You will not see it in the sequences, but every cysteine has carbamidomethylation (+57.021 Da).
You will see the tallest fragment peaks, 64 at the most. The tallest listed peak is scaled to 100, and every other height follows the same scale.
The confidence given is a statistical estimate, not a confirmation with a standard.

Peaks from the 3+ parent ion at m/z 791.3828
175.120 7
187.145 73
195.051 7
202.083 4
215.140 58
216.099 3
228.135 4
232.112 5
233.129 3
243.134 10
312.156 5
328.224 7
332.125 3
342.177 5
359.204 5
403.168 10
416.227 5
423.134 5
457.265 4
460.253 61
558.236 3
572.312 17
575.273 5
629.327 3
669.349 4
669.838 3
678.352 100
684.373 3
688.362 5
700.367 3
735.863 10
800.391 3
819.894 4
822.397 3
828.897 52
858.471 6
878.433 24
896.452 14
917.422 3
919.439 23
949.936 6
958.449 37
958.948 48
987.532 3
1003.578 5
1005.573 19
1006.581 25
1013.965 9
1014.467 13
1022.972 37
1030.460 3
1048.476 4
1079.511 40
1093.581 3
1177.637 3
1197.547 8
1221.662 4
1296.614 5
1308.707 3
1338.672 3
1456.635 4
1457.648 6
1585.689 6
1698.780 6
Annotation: y12^2 (678.352), a2 (187.145), y4 (460.253), b2 (215.140), y15^2 (828.897), y17^2+i (958.948), y19^2 (1079.511), y17^2 (958.449), y18^2 (1022.972), y16^2 (878.433), y10^2 (572.312), y18-18^2+i (1014.467), LE internal (243.134), y13^2 (735.863), LEC internal (403.168), y18-18^2 (1013.965), b3 (328.224), y1 (175.120), y17-17^2 (949.936), y8 (858.471), y3-17 (342.177), y6 (688.362), y3 (359.204), b4 (457.265), y12-18^2 (669.349), y15-18^2 (819.894), y14^2 (800.391), y12-17^2 (669.838), y12-17 (1338.672)
Possible peptides:
1. TLLECVGEDPDREGLLDTPSR 99%
Chemical formula: C98H162N28O38S
Precursor error: -2.5 ppm
Matched intensity: 76%
Backbone bonds with an ion: 14 of 20
Precursor neutral mass: 2371.127 Da
Residues whose order the peaks leave open: T1-L2, P10-D11, R12-E13, G14-L15, L16-D17, P19-S20

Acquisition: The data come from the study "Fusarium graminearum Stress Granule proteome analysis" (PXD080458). Material from Fusarium graminearum was analysed. Sample details: extract: stress granule-enriched fraction. The enzyme used for digestion was trypsin. Source instrument: Q Exactive.